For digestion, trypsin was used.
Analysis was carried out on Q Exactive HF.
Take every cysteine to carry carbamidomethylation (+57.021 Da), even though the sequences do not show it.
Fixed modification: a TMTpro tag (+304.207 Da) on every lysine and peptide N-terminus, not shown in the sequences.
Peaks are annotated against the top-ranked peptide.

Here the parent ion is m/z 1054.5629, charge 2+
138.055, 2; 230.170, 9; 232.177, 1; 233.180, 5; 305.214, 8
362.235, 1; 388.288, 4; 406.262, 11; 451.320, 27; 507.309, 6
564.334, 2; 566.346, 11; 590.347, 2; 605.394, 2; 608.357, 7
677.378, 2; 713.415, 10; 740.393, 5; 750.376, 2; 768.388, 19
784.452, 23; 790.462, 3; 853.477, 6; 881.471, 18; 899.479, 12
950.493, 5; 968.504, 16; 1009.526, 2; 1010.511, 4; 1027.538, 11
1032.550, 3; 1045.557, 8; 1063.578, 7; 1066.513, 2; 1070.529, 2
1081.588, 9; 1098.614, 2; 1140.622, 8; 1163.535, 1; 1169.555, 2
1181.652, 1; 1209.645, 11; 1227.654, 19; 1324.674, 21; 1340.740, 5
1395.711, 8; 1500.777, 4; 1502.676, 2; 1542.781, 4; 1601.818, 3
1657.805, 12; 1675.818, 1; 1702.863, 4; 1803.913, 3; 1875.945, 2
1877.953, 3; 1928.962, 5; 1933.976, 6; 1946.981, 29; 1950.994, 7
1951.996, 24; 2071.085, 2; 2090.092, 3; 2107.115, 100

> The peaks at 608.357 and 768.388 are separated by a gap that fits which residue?
The spacing comes out at 160.031. That corresponds to cysteine (C) with carbamidomethylation, residue mass 160.031.

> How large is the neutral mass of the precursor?
2107.111 Da, found by subtracting 1.00728 from the m/z and multiplying the difference by 2.

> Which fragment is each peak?
451.32 is y_1 +K, 566.35 is y_2 +D, 713.42 is y_3 +F, 784.45 is y_4 +A, 899.48 is y_5 +D, 1027.54 is y_6 +Q, 1140.62 is y_7 +L, 1227.65 is y_8 +S, 1340.74 is y_9 +I, 1500.78 is y_10 +C, 1601.82 is y_11 +T, 1702.86 is y_12 +T, 406.26 is b_1 +T, 507.31 is b_2 +T, 608.36 is b_3 +T, 768.39 is b_4 +C, 881.47 is b_5 +I, 968.50 is b_6 +S, 1081.59 is b_7 +L, 1209.65 is b_8 +Q, 1324.67 is b_9 +D, 1395.71 is b_10 +A, 1542.78 is b_11 +F, 1657.81 is b_12 +D, 1009.53 is y_6-H2O, 1010.51 is y_6-NH3, 590.35 is b_3-H2O, 750.38 is b_4-H2O, 950.49 is b_6-H2O, 1063.58 is b_7-H2O, 740.39 is a_4, 853.48 is a_5, 1181.65 is a_8, 1045.56 is precursor-H2O++, 305.21 is whole tag

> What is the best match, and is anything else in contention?
TTTCISLQDAFDK
Certainty: 99%

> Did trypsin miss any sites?
Count: 0.

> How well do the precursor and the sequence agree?
The calculated m/z equals 1054.5631; accordingly, the error equals -0.2 ppm.

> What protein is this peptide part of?
WD repeat-containing protein 7 (Wdr7, Q9ERH3), residues 373 to 385.